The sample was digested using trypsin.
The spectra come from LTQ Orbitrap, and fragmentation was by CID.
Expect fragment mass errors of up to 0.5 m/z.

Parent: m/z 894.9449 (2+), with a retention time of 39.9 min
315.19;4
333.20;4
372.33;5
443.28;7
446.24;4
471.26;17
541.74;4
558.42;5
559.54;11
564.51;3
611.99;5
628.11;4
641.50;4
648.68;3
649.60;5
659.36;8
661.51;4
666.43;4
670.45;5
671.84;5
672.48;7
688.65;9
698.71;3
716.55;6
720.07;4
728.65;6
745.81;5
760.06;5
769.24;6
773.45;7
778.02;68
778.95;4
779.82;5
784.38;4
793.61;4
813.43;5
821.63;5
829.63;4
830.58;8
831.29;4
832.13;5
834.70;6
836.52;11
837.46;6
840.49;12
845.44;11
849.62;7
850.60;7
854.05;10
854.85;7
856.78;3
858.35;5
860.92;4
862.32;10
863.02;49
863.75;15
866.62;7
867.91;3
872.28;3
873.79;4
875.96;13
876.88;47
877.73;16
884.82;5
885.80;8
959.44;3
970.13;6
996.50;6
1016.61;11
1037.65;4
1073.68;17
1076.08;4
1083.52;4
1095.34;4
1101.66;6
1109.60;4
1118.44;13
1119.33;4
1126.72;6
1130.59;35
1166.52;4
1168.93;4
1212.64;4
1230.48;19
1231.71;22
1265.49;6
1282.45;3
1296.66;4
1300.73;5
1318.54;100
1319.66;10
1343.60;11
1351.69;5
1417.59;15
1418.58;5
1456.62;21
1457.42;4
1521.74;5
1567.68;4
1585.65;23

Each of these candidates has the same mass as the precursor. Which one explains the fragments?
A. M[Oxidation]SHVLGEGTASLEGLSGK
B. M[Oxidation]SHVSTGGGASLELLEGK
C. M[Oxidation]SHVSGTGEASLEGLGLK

B, M[Oxidation]SHVSTGGGASLELLEGK. Matched b and y ions by option: 10 for A, 28 for B and 13 for C.

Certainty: confident
Fragment matches: {"315.19": "y(3)-H2O", "333.20": "y(3)", "443.28": "a(4)", "446.24": "y(4)", "471.26": "b(4)", "559.54": "y(5)", "659.36": "b(6)", "670.45": "y(6)-H2O", "688.65": "y(6)", "773.45": "b(8)", "778.02": "y(16)^2", "959.44": "y(9)", "1016.61": "y(10)", "1073.68": "y(11)", "1083.52": "b(12)-H2O", "1101.66": "b(12)", "1130.59": "y(12)", "1212.64": "b(13)-H2O", "1230.48": "b(13)", "1231.71": "y(13)", "1300.73": "y(14)-H2O", "1318.54": "y(14)", "1319.66": "y(14)+i", "1343.60": "b(14)", "1417.59": "y(15)", "1418.58": "y(15)+i", "1456.62": "b(15)", "1457.42": "b(15)+i", "1567.68": "b(16)-H2O", "1585.65": "b(16)"}